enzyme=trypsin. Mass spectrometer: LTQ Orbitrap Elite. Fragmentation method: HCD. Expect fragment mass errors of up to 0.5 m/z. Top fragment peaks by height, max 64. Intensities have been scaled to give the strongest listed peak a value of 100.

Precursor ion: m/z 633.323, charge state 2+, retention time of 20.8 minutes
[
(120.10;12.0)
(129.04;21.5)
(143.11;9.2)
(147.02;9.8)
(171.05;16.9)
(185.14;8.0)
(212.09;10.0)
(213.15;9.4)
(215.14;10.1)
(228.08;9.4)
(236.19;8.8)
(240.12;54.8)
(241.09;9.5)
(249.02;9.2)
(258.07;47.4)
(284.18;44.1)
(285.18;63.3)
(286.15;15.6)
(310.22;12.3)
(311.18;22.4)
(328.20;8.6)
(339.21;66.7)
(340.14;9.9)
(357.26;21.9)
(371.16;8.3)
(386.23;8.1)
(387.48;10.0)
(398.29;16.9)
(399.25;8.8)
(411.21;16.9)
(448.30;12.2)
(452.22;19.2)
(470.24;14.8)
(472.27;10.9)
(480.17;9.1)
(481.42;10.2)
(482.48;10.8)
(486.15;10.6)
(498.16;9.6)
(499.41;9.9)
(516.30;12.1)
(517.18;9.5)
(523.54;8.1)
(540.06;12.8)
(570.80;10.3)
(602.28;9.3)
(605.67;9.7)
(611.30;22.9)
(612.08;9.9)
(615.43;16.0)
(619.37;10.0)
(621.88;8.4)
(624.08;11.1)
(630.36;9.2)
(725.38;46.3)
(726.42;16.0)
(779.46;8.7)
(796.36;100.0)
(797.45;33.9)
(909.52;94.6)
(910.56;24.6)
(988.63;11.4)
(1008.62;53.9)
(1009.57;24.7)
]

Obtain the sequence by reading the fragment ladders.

Neutral mass 1264.631 Da (precursor m/z 633.323, 2+).

With water plus a proton (19.018) as the starting point, the y ladder from the C-terminus reads:
y1 147.02: +128.00 = K/Q
y2 310.22: +163.20 = Y
y3 411.21: +100.99 = T
y5 611.30: +200.09 = a gap consistent with A + E, or C + P, or L/I + S, or T + V
y6 725.38: +114.08 = N
y7 796.36: +70.98 = A
y8 909.52: +113.16 = L/I
y9 1008.62: +99.10 = V
Delta mass, final y ion to intact peptide (MH+): 257.02 = a gap consistent with A + W, or E + K/Q, or R + T

b fragments, read from the N-terminus, starting with one proton (1.007):
b2 258.07: +257.06 = a gap consistent with A + W, or E + K/Q, or R + T
b3 357.26: +99.19 = V
b4 470.24: +112.98 = L/I

Result: [257.06]VLAN[200.09]TY(K/Q), incomplete where a mass is shown. Mass does not tell L from I, so L stands for either.

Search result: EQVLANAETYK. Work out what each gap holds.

257.06 = EQ (calculated 257.101)
200.09 = AE (calculated 200.080)
The whole peptide comes to 1264.630 Da, against 1264.631 measured.

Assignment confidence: 99%
Fragment ions: 147.02 = y1; 240.12 = b2-H2O; 258.07 = b2; 310.22 = y2; 339.21 = b3-H2O; 357.26 = b3; 411.21 = y3; 452.22 = b4-H2O; 470.24 = b4; 611.30 = y5; 725.38 = y6; 796.36 = y7; 797.45 = y7 isotope; 909.52 = y8; 910.56 = y8 isotope; 1008.62 = y9; 1009.57 = y9 isotope